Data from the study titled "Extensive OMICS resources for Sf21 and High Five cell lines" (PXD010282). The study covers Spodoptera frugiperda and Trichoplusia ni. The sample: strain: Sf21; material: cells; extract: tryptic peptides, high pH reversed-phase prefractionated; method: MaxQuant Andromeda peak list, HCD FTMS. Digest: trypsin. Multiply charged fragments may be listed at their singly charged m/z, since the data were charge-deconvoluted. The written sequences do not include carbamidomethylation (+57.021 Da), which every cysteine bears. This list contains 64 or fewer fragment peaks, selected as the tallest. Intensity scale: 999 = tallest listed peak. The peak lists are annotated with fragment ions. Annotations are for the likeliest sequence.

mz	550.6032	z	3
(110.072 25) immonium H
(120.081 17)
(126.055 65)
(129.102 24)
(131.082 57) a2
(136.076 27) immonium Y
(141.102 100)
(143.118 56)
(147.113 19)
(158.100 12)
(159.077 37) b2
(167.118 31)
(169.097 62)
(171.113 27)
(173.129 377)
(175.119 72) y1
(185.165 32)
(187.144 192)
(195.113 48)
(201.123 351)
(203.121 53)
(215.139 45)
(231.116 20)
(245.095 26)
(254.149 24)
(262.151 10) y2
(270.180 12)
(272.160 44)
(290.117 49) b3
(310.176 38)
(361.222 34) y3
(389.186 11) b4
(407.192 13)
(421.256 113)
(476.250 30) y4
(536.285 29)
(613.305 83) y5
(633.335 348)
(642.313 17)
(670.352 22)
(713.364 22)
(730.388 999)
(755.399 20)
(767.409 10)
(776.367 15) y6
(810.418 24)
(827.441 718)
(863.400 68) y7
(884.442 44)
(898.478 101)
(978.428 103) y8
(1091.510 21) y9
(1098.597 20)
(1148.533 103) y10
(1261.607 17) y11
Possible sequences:
1. SAMVIGIDSYHDVSR (99%)
Molecular formula: C70H112N20O24S
Calculated mass: 1648.7879 Da
Matched intensity: 15%
Bond coverage: 13 of 14
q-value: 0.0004
Precursor neutral mass: 1648.788 Da